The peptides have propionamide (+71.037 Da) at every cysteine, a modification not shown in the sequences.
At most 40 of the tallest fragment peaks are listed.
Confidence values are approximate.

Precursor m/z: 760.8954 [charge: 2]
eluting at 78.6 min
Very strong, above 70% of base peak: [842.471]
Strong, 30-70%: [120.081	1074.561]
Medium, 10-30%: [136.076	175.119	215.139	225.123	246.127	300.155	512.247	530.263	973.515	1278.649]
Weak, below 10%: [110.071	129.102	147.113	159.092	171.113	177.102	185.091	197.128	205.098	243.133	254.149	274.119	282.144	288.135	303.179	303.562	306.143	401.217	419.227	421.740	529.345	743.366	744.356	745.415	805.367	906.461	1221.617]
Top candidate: ELGFTMPSELLQR (confident)
Mods: none | Elemental formula: C67H109N17O21S | Monoisotopic mass: 1519.7705 Da | Share of listed intensity explained: 74% | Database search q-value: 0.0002
Peak identities:
175.119 → y1
303.179 → y2
529.345 → y4
745.415 → y6
842.471 → y7
421.740 → y7^2+
973.515 → y8
1074.561 → y9
1221.617 → y10
1278.649 → y11
243.133 → b2
300.155 → b3
225.123 → b2-H2O
282.144 → b3-H2O
530.263 → b5-H2O
215.139 → a2
171.113 → int. LG
177.102 → int. GF-CO
185.091 → int. PS
205.098 → int. GF
288.135 → int. GFT-H2O
306.143 → int. GFT
419.227 → int. LGFT
120.081 → imm F

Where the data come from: The sample was sourced from Bos taurus. Sample conditions: strain: German Holstein; material: kidney cortex and medulla; medium: total mixed ration, 15% crude protein. Digestion enzyme: trypsin. Instrument used: Q Exactive HF.